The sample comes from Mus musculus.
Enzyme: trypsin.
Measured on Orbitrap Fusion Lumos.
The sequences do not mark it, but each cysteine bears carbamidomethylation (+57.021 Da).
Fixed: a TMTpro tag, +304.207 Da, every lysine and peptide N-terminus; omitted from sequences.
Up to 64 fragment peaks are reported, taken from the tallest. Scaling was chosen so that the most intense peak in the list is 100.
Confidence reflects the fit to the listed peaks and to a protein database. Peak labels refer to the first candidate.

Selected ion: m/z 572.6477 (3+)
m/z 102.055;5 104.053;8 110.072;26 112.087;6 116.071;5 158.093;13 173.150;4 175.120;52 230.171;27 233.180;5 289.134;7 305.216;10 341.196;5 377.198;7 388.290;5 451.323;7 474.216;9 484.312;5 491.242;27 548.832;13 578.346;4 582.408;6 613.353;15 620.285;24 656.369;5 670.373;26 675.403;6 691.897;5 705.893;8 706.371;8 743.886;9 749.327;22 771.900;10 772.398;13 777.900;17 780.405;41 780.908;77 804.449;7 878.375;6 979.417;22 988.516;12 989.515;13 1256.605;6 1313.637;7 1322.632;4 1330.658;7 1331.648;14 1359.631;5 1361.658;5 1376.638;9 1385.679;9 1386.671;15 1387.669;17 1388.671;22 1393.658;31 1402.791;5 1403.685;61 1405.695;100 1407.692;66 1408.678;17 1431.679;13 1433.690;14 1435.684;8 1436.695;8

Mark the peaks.
y1 +R at 175.12, y3 +AM at 377.20, y4 +N at 491.24, y5 +E at 620.29, y6 +E at 749.33, y7 +E at 878.38, y8 +T at 979.42, b3^2 +KTE at 484.31, b4^2 +E at 548.83, b5^2 +E at 613.35, b6^2 +N at 670.37, b7^2 +A at 705.89, y1-NH3 at 158.09, y2-NH3 at 289.13, y4-NH3 at 474.22, imm(E) at 102.06, imm(M) at 104.05, imm(R-NH3) at 112.09, intact tag at 305.22

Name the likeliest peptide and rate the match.
KTEEENAMR (confidence 0.99)

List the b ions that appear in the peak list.
b3, b4, b5, b6 and b7.

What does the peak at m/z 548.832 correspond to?
The m/z 548.832 peak is b4^2, meaning the first 4 residues (KTEE), charge 2+.

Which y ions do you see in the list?
y1, y3, y4, y5, y6, y7 and y8.

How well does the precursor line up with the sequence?
Using the theoretical m/z of 572.6462, one obtains an error of +2.5 ppm.